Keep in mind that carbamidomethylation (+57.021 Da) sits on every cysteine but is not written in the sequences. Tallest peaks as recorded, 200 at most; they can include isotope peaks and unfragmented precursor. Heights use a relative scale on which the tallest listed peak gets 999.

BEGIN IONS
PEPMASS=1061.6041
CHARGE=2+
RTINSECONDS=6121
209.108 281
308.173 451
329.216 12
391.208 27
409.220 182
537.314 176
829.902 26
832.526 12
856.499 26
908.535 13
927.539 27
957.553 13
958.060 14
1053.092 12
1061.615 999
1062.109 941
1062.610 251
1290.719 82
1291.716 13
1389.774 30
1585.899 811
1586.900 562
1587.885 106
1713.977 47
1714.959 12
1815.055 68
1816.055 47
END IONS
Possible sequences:
#1 AHVTKPVVSYIAGVTAPAGKR (good)
PTMs: none | Chemical formula: C96H160N28O26 | Calculated mass: 2121.2059 Da | Mass error: -5.8 ppm | Intensity explained: 91% | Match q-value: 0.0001 | Neutral mass: 2121.194 Da
Assigned peaks: 308.17 is b3 | 329.22 is int. VTK | 391.21 is b4-H2O | 409.22 is b4 | 537.31 is b5 | 856.50 is y9 | 927.54 is y10 | 957.55 is y19++ | 958.06 is y19++ iso1 | 1053.09 is parent-NH3++ | 1061.62 is parent++ | 1062.11 is parent++ iso1 | 1062.61 is parent++ iso2 | 1290.72 is y13 | 1291.72 is y13 iso1 | 1389.77 is y14 | 1585.90 is y16 | 1586.90 is y16 iso1 | 1713.98 is y17 | 1815.06 is y18 | 1816.06 is y18 iso1

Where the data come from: In terms of species, the sample is from Pseudomonas putida KT2440. Experimental condition: strain: PaW85 (KT2440 isogenic); material: whole cells; genotype: rluA deletion; medium: M9 glucose + casamino acids; time: mid-log phase. Peptides were produced with trypsin as the protease. Instrument for these spectra: LTQ Orbitrap XL.